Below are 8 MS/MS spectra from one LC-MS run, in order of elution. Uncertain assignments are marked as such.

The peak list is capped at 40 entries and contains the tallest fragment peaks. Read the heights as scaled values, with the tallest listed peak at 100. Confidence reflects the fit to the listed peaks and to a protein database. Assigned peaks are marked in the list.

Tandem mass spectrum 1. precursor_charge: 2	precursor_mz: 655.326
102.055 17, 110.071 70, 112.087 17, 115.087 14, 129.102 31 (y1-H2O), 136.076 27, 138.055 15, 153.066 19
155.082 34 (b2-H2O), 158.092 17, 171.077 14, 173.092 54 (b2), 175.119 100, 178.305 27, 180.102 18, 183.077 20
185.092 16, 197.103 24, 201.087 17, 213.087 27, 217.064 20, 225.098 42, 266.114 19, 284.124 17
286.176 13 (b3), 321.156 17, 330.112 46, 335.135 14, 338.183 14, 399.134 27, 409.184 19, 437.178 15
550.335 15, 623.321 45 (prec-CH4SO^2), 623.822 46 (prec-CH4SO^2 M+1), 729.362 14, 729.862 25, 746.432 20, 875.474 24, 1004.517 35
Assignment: TALM[Oxidation]VAAGSSGSNK
Certainty: 0.60
Alternatives: none found

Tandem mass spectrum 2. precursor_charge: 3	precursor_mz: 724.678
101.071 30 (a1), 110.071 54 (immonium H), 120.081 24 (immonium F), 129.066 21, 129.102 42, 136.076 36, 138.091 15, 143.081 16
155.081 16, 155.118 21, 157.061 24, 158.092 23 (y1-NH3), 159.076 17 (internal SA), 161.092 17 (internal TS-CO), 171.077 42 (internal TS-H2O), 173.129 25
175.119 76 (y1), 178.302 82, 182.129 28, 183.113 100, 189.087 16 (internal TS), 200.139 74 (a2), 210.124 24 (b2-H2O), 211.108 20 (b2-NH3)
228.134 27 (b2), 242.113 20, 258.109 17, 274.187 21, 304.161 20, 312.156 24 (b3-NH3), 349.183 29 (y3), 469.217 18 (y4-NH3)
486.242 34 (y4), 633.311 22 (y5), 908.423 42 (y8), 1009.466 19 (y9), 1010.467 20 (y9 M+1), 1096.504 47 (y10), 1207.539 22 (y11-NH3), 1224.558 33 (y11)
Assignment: QVTSSSSATVQSTSSTFHSSR
Certainty: 0.90
Alternatives: none found
PTMs: none
Chemical formula: C87H142N28O37
Matched intensity: 60%
Backbone bonds with an ion: 9 of 20

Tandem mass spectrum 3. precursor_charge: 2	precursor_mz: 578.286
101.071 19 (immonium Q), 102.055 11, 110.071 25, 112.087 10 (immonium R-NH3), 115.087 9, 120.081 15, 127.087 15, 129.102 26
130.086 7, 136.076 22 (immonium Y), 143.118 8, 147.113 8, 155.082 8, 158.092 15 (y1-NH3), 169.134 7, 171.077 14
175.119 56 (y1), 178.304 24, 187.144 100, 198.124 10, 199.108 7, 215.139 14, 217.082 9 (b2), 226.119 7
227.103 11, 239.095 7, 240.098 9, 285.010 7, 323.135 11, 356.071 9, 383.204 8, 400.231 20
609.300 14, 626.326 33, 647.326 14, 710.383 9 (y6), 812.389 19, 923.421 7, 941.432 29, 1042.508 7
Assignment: TDTQTGYTLR
Certainty: 0.90
Alternatives: none found
PTMs: none
Chemical formula: C48H78N14O19
Matched intensity: 21%
Backbone bonds with an ion: 3 of 9

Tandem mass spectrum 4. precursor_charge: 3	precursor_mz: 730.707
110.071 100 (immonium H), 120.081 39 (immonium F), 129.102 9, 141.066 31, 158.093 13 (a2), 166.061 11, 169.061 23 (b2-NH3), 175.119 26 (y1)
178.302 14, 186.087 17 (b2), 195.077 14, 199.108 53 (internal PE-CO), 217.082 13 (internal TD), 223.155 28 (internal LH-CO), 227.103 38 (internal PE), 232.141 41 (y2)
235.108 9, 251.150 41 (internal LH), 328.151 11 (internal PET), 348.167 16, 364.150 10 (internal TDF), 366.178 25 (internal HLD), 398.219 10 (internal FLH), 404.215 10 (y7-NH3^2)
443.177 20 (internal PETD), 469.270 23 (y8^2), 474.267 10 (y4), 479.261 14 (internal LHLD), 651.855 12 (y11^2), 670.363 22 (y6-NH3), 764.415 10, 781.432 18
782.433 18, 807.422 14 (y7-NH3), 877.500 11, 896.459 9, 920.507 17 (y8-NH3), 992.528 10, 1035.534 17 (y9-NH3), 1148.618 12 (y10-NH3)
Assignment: ANPETDFLHLDIHGRLEGR
Certainty: 0.90
Alternatives: none found
PTMs: none
Chemical formula: C95H148N30O30
Matched intensity: 79%
Backbone bonds with an ion: 6 of 18

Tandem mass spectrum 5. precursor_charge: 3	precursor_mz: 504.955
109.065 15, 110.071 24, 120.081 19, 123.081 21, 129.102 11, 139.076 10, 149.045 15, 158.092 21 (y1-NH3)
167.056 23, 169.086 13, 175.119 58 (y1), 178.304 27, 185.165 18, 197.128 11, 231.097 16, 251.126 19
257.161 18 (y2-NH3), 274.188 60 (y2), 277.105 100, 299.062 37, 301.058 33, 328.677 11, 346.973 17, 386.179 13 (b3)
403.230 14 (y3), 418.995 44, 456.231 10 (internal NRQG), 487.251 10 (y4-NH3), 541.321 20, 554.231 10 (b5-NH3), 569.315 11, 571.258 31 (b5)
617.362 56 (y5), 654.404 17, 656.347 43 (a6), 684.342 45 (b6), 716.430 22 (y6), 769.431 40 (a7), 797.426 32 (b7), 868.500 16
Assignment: DNRQGLLVITEVR
Certainty: 0.99
Alternatives: none found
PTMs: none
Chemical formula: C64H113N21O21
Matched intensity: 47%
Backbone bonds with an ion: 8 of 12

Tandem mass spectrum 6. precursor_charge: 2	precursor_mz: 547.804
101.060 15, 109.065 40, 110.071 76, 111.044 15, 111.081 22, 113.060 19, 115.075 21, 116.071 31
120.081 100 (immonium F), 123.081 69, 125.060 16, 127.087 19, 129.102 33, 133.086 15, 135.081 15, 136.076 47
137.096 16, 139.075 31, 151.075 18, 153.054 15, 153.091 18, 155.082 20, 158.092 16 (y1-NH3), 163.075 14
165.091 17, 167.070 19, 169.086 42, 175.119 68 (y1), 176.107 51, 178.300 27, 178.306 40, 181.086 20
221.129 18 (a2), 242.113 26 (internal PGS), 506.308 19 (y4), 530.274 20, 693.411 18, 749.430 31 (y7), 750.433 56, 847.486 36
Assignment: FTPGSVIAFR
Certainty: 0.90
Alternatives: none found
PTMs: none
Chemical formula: C52H79N13O13
Matched intensity: 23%
Backbone bonds with an ion: 3 of 9

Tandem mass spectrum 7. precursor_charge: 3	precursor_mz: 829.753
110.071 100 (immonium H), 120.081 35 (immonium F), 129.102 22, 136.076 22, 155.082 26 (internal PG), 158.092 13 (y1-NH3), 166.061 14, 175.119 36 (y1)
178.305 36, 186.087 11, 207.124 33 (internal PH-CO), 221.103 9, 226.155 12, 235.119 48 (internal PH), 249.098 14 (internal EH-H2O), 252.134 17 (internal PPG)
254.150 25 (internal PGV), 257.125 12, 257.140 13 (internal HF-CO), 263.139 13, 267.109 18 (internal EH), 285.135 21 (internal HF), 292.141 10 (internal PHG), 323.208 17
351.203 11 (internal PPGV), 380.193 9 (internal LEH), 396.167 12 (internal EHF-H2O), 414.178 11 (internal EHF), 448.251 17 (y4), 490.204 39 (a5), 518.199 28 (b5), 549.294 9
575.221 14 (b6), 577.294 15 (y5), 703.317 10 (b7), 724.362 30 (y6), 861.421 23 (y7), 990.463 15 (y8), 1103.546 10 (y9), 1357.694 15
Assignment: [Gln->pyro-Glu]-QGDPHGKFALPPGVLEHFETATR
Certainty: 0.90
Alternatives: none found
PTMs: cyclisation to pyroglutamate on the N-terminus
Chemical formula: C113H167N31O33
Matched intensity: 77%
Backbone bonds with an ion: 10 of 22

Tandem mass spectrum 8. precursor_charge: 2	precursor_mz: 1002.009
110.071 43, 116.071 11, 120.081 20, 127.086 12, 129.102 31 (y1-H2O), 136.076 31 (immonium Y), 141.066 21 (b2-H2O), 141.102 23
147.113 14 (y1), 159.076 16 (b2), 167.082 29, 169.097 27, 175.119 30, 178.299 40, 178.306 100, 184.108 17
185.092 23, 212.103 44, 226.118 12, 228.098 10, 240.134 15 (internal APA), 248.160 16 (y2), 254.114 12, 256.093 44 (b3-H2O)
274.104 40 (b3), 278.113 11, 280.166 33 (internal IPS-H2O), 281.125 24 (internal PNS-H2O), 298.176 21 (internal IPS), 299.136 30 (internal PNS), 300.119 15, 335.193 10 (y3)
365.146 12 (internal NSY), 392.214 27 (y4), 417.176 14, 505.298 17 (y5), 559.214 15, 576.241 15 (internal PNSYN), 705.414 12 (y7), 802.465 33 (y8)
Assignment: ASDAPAPNSYNIPSLLGSTK
Certainty: 0.90
Alternatives: none found
PTMs: none
Chemical formula: C87H139N23O31
Matched intensity: 48%
Backbone bonds with an ion: 9 of 19

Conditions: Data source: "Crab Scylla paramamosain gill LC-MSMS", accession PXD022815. Species of origin: Scylla paramamosain. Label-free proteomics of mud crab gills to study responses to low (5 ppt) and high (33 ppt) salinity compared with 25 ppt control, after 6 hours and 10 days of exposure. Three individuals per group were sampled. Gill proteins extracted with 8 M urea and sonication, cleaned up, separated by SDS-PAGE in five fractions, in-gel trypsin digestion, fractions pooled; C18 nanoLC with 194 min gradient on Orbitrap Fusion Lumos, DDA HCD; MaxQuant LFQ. The digest was prepared with trypsin. Fragmentation by HCD; spectra measured on Orbitrap Fusion Lumos.